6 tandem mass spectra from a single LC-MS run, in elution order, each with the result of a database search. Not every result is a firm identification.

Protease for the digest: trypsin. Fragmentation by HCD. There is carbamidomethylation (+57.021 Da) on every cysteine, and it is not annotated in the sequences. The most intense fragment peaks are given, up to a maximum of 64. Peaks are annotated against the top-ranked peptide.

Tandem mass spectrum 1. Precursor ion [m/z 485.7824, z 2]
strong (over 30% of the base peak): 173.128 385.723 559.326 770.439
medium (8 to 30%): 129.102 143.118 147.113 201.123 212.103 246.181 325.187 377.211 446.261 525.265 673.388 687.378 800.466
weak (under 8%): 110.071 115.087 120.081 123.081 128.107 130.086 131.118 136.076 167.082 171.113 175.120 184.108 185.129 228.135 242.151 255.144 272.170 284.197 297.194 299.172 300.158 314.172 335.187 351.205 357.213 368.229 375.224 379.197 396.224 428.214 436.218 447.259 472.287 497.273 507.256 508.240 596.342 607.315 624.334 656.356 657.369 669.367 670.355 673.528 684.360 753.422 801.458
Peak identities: y(1) +K 147.113; y(2) +V 246.181; y(3) +E 375.224; y(4) +A 446.261; y(6) +NL 673.388; y(7) +P 770.439; y(7)++ 385.723; b(2) +SI 201.123; b(6) 596.342; y(1)-H2O 129.102; y(1)-NH3 130.086; y(3)-H2O 357.213; y(6)-NH3 656.356; y(7)-NH3++ 377.211; a(2) 173.128; int(PN-CO) 184.108; int(LA) 185.129; int(PN) 212.103; int(NL) 228.135; int(NLA) 299.172; int(AEV) 300.158; int(LAE) 314.172; int(IPN) 325.187; int(PNLA) 396.224; int(NLAE) 428.214; int(PNLAE) 525.265; int(PNLAEV) 624.334
Top candidate: SIPNLAEVK
Estimated confidence: probable, 90%
Precursor mass error: +0.8 ppm
Share of listed intensity explained: 70%
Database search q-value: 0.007
Residues the ladder does not order: S1-I2, N4-L5

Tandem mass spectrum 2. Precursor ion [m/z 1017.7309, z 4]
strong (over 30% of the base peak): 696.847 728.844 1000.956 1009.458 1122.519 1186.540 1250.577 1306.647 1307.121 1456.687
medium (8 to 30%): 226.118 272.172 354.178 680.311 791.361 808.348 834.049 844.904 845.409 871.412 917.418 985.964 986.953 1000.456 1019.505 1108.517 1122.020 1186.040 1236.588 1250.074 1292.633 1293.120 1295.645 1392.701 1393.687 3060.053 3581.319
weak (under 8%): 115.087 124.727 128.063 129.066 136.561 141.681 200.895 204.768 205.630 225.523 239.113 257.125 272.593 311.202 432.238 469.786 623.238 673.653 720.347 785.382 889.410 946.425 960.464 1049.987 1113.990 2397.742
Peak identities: y(2) +PR 272.172; y(8) 889.410; y(9) +A 960.464; y(13)++ 680.311; y(14) +P 1456.687; y(14)++ 728.844; y(15)++ +L 785.382; b(7) 808.348; b(15)++ 917.418; b(17)++ +PS 1009.458; b(19)++ +PQ 1122.020; b(20)++ +Q 1186.040; b(21)++ +Q 1250.074; b(22)+++ +L 871.412; b(30)+++ 1122.519; y(14)-CH4SO++ 696.847; y(14)-NH3++ 720.347; y(26)-H2O++ 1393.687; b(17)-H2O++ 1000.456; b(17)-NH3++ 1000.956; int(PQ) 226.118; int(QQ) 257.125; int(PQQ) 354.178; b(20)++ isotope 1186.540; b(21)++ isotope 1250.577
Top candidate: (-17.03)-QYEGPLHHYRPQQESPSPQQQLPPSSQAEGM(+15.99)GQVPR
Estimated confidence: probable, 90%
Precursor mass error: -0.9 ppm
Share of listed intensity explained: 60%
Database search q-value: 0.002
Residues the ladder does not order: Q1-H7, H8-S15, P16-S17, P18-Q19, P24-Q27, E29-G30, M31-V34, P35-R36

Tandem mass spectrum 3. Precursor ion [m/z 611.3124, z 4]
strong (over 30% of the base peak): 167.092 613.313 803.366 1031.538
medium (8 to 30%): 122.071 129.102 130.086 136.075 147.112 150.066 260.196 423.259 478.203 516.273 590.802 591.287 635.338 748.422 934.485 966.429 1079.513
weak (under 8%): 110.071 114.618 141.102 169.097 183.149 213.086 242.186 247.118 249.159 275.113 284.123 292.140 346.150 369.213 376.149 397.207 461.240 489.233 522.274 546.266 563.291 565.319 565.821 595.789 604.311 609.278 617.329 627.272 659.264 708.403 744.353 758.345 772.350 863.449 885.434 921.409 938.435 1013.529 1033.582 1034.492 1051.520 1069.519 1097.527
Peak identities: y(1) +K 147.112; y(6) 708.403; y(10)++ 565.319; b(6) 627.272; y(1)-H2O 129.102; y(1)-NH3 130.086; y(19)-NH3++ 1051.520; imm(H) 110.071; imm(Y) 136.075; y(10)++ isotope 565.821
Top candidate: SHVSSEPYEPISPPQVPVVHEK
Estimated confidence: possible, 50%
Alternatives: WLHERGQEFRRPCTLSELK - unlikely, 5%; something else - possible, 45%

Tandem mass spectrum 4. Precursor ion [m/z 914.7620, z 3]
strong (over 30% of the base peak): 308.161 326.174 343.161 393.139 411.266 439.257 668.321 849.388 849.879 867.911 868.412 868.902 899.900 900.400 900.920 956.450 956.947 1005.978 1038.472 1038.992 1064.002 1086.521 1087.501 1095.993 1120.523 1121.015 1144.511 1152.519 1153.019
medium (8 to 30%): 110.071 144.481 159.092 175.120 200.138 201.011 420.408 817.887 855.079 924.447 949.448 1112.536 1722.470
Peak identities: y(1) +R 175.120; y(9) 949.448; y(10) +H 1086.521; y(15)++ 849.388; y(16)++ +T 899.900; y(17)++ +I 956.450; y(20)++ +NDY 1152.519; b(3) +(-17.03)-QTI 326.174; b(4) +I 439.257; b(6) +ND 668.321; y(16)-CH4SO++ 867.911; y(20)-CH4SO++ 1120.523; b(3)-H2O 308.161; int(IND) 343.161; int(NDY) 393.139; imm(H) 110.071; y(16)-CH4SO++ isotope 868.412; y(16)++ isotope 900.400; y(17)++ isotope 956.947; y(20)-CH4SO++ isotope 1121.015; y(20)++ isotope 1153.019
Top candidate: (-17.03)-QTIINDYITSQQMHHNAATAM(+15.99)AQR
Estimated confidence: probable, 90%
Precursor mass error: -0.3 ppm
Share of listed intensity explained: 60%
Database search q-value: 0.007
Residues the ladder does not order: Q1-I3, N5-D6, S10-H14, N16-Q23

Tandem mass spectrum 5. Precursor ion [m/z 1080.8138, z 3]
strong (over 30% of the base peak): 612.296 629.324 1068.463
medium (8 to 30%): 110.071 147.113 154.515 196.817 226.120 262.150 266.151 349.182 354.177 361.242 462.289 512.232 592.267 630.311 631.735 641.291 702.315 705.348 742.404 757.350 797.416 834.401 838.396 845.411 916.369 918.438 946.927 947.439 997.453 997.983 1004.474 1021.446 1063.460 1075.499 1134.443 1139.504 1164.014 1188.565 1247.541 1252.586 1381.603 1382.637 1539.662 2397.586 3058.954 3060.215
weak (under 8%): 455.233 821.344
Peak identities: y(2) +SR 262.150; y(3) +S 349.182; y(5) +NE 592.267; y(6) +L 705.348; y(7) +E 834.401; y(9) +SM(+15.99) 1068.463; y(10) +A 1139.504; y(11) +L 1252.586; y(12) +E 1381.603; y(17)++ 946.927; y(18)++ +T 997.453; b(11) 1134.443; b(12) +I 1247.541; y(10)-CH4SO 1075.499; int(PQQ) 354.177; int(PQQSAE) 641.291
Top candidate: SMANEANSEEAITPQQSAELASM(+15.99)ELNESSR
Estimated confidence: probable, 90%
Precursor mass error: +0.0 ppm
Share of listed intensity explained: 31%
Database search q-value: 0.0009
Residues the ladder does not order: S1-A11, P14-A18, S22-M23, N26-E27, S29-R30

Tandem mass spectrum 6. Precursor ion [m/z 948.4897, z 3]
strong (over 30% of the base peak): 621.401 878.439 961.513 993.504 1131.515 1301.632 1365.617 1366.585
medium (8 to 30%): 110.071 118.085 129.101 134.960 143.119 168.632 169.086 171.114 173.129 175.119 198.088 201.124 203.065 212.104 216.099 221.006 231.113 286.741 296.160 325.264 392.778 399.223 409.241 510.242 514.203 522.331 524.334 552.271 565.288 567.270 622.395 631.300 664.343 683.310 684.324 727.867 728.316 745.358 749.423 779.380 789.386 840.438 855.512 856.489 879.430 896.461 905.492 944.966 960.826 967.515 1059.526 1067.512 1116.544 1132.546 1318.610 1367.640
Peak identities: y(1) +R 175.119; y(11) 1131.515; y(13) +PH 1365.617; y(13)++ 683.310; y(15)++ +LV 789.386; y(17)++ +TI 896.461; y(18)++ +P 944.966; y(19)++ +P 993.504; b(2) +GI 171.114; b(4) +ID 399.223; b(17)++ 905.492; y(11)-CH4SO 1067.512; y(19)-CH4SO++ 961.513; b(8)-H2O 840.438; a(2) 143.119; int(GGT-H2O) 198.088; int(PGG) 212.104; int(GGT) 216.099; int(PPT) 296.160; int(PPTI) 409.241; int(PPTIL) 522.331; imm(H) 110.071
Top candidate: GIIDLTNMPPTILVPHPGGTSTPPM(+15.99)DR
Estimated confidence: probable, 90%
Precursor mass error: +4.1 ppm
Share of listed intensity explained: 49%
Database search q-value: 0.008
Residues the ladder does not order: G1-I2, I3-D4, L5-M8, T11-I12, L13-V14, P15-H16, G18-D26